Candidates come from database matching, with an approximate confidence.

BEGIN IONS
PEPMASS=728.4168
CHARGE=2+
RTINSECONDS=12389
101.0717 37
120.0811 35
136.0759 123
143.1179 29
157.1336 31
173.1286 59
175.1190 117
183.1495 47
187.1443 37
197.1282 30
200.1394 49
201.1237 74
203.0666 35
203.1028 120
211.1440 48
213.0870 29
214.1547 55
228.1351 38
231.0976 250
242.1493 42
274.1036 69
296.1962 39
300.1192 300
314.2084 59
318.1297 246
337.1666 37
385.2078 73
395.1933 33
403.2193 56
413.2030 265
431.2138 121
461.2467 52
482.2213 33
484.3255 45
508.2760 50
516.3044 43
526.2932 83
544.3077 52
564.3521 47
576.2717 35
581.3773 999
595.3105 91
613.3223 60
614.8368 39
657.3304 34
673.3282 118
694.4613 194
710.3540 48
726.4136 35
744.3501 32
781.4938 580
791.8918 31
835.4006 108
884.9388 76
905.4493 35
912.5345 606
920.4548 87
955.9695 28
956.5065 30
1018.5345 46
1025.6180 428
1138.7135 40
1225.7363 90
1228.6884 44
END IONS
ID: TESILMSLPPLVR, 99%
Chemical formula: C65H114N16O19S
Bonds covered: 9 of 12
What each peak is:
173.1286 → SI-CO internal
175.1190 → y1+
183.1495 → LP-CO internal
201.1237 → SI internal
203.1028 → a2+
211.1440 → LP internal
213.0870 → b2-H2O+
231.0976 → b2+
296.1962 → SIL-H2O internal
300.1192 → b3-H2O+
314.2084 → SIL internal
318.1297 → b3+
403.2193 → a4+
413.2030 → b4-H2O+
431.2138 → b4+
484.3255 → y4+
564.3521 → y5-NH3+
581.3773 → y5+
657.3304 → b6-H2O+
694.4613 → y6+
781.4938 → y7+
912.5345 → y8+
1025.6180 → y9+
1225.7363 → y11+

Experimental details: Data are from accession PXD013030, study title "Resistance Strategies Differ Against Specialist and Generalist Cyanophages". Sample details: organism: Synechococcus; treatment: cyanophage infection. Proteolysis was carried out with trypsin. Data were collected with HCD fragmentation on Q Exactive.